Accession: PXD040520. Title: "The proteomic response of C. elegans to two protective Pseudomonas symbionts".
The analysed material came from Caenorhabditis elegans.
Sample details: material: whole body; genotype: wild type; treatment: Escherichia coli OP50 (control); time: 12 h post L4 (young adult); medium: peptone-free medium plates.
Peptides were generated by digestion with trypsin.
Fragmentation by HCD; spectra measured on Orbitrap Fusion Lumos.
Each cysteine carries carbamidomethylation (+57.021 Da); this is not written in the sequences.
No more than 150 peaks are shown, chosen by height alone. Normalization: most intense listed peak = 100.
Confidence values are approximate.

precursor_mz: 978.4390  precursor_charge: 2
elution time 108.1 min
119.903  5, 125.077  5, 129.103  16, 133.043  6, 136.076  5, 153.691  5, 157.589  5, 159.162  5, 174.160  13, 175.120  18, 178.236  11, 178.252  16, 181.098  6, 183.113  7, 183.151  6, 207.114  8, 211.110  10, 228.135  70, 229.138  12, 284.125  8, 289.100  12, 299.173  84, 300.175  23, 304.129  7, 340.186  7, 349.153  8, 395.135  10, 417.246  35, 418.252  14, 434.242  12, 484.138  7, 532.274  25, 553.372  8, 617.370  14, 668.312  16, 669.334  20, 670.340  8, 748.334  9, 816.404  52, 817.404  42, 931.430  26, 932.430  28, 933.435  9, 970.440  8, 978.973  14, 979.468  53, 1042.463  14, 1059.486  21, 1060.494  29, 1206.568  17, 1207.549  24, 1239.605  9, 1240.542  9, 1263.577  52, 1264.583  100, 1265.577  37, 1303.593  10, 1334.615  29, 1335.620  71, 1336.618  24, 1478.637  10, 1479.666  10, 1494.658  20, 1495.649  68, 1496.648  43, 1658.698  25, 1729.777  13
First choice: LNAYCAGFQDFHDLER 0.99
Modified residues: only the fixed ones
Monoisotopic mass: 1954.8632 Da
Explained intensity: 46%
Backbone bonds with an ion: 13 of 15
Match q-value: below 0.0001
Organism: Caenorhabditis elegans
Precursor neutral mass: 1954.863 Da
Order not fixed by the main ion series: L1-N2, L14-E15
Assigned peaks: b3 = 299.173, b2 = 228.135, y10 = 1263.577, y6 = 816.404, y6 M+1 = 817.404, y3 = 417.246, y11 = 1334.615, y7 M+1 = 932.430, y7 = 931.430, y4 = 532.274, b3 M+1 = 300.175, y8 = 1059.486, y5 = 669.334, y12 = 1494.658, y1 = 175.120, y9 = 1206.568, y3 M+1 = 418.252, y8-NH3 = 1042.463, b2 M+1 = 229.138, int. CAG = 289.100, b2-NH3 = 211.110, y7 M+2 = 933.435, y5 M+1 = 670.340, int. NAY = 349.153, imm. C(cam) = 133.043, imm. Y = 136.076